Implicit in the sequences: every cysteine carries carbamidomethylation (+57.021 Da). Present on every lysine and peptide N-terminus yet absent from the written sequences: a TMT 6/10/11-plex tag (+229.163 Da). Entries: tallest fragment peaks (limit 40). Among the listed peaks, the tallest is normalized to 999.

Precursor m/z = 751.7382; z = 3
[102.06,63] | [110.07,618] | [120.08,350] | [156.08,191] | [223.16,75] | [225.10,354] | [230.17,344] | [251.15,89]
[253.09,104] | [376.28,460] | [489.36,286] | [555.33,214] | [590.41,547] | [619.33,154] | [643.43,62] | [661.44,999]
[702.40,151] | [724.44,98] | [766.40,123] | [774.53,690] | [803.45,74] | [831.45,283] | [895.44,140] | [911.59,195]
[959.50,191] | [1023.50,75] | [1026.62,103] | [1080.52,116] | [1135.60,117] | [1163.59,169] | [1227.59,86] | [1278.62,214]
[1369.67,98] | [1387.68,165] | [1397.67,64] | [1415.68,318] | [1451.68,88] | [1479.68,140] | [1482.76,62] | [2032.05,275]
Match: M(+15.99)LEFEQGFN(+0.98)HLATLK
Confidence: 99%
Modifications: oxidation on M1 and deamidation on N9 | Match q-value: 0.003 | Observed mass: 2252.193 Da | Residues the ladder does not order: M1-E3
Annotated peaks: y1 +K (376.28), y2 +L (489.36), y3 +T (590.41), y4 +A (661.44), y5 +L (774.53), y6 +H (911.59), y7 +N(+0.98) (1026.62), b3 +M(+15.99)LE (619.33), b4 +F (766.40), b5 +E (895.44), b6 +Q (1023.50), b7 +G (1080.52), b8 +F (1227.59), b10 +N(+0.98)H (1479.68), y4-H2O (643.43), b3-CH4SO (555.33), b4-CH4SO (702.40), b5-CH4SO (831.45), b6-CH4SO (959.50), b8-CH4SO (1163.59), b9-CH4SO (1278.62), b10-CH4SO (1415.68), a10 (1451.68), internal HL-CO (223.16), internal N(+0.98)H-CO (225.10), internal HL (251.15), internal N(+0.98)H (253.09), immonium E (102.06), immonium H (110.07), immonium F (120.08), intact tag (230.17)

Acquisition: The sample was prepared from Staphylococcus aureus. For digestion, trypsin was used. The data come from Q Exactive.